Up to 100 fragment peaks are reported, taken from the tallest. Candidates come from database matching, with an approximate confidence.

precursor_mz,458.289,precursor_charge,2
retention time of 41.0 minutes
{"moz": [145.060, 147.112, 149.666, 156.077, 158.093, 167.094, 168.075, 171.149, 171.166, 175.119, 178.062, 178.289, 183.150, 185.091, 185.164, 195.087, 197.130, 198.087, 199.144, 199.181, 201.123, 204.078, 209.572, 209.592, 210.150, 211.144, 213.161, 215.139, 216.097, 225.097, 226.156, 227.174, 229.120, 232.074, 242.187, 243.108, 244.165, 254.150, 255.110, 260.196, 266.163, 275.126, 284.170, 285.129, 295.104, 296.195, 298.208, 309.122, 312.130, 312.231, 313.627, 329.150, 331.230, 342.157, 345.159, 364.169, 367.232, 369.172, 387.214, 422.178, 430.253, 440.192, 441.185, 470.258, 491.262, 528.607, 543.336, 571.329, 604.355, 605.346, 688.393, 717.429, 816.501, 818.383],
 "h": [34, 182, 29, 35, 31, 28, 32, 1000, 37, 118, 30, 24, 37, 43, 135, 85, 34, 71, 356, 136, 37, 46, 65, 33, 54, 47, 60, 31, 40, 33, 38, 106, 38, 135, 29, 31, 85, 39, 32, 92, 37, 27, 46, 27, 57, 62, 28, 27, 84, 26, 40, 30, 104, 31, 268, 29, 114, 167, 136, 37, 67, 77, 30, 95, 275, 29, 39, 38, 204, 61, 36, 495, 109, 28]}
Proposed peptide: VVLLC[+57.0215]ALK 99%
Calculated monoisotopic mass: 914.5623 Da | Matched intensity: 58% | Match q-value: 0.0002 | Source protein: F-actin-capping protein subunit alpha-3 (CAPZA3, Q96KX2) | Protein positions: 119-126 | Protein's organism: Homo sapiens | Measured neutral mass: 914.563 Da | Order taken from the database: none
Ions assigned: 147.112 y1, 260.196 y2, 331.230 y3, 491.262 y4, 604.355 y5, 717.429 y6, 816.501 y7, 199.144 b2, 312.231 b3, 242.187 y2-18, 171.149 a2, 185.164 int(VL-28), 199.181 int(LL-28), 204.078 int(C[+57.0215]A-28), 213.161 int(VL), 227.174 int(LL), 232.074 int(C[+57.0215]A), 345.159 int(LC[+57.0215]A)

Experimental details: organism=Homo sapiens. Protein cleavage by trypsin. Note that the instrument was Q Exactive HF.